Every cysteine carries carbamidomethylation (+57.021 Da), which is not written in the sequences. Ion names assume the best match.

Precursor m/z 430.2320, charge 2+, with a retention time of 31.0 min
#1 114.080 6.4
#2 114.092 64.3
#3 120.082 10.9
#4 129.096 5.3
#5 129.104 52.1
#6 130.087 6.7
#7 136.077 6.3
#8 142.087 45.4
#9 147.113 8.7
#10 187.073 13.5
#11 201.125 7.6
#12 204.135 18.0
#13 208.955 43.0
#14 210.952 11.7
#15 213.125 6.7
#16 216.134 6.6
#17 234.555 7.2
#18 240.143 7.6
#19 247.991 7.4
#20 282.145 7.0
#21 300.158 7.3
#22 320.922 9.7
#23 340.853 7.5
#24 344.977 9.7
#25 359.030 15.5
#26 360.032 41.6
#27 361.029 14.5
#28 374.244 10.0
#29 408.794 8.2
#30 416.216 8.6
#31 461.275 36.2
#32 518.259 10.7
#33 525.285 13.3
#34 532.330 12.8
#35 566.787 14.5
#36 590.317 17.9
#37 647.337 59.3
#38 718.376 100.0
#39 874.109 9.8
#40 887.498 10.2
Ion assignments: 114.092 -> a1, 129.104 -> y1-H2O, 130.087 -> y1-NH3, 142.087 -> b1, 147.113 -> y1, 187.073 -> int. GE, 204.135 -> y2, 213.125 -> b2, 374.244 -> y4, 461.275 -> y5, 590.317 -> y6, 647.337 -> y7, 718.376 -> y8
Likeliest peptide: (ac)-VAGESGLGK (very strong)
Calculated monoisotopic mass: 858.4447 Da
Mass error: +5.5 ppm
Bond coverage: 7 of 8

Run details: Taxon: Homo sapiens. Spectra were acquired by HCD fragmentation.